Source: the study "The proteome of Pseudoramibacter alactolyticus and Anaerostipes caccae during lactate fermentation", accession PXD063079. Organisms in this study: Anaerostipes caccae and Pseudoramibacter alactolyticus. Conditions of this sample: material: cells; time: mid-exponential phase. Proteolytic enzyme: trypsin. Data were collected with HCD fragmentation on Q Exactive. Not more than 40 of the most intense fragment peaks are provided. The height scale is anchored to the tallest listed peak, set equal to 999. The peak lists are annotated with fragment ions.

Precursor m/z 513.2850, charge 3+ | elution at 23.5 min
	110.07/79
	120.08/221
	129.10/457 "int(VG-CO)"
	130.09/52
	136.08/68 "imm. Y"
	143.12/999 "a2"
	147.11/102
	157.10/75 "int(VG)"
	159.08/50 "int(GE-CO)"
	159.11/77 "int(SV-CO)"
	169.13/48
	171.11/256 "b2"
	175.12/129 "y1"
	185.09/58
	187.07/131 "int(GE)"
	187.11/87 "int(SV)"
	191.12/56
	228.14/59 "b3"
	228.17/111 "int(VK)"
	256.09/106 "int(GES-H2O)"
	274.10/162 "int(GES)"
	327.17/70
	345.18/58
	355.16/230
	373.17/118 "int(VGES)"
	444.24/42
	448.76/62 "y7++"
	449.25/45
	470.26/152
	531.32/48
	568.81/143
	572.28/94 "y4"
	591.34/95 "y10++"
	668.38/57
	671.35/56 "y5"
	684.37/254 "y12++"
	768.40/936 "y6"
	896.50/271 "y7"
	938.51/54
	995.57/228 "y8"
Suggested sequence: AVGESVVKPVAYYR (confidence 99%)
Precursor mass error: +2.0 ppm | Protein: UDP-glucose 4-epimerase (galE, E6MFA7) | Protein's organism: Pseudoramibacter alactolyticus | Measured neutral mass: 1536.833 Da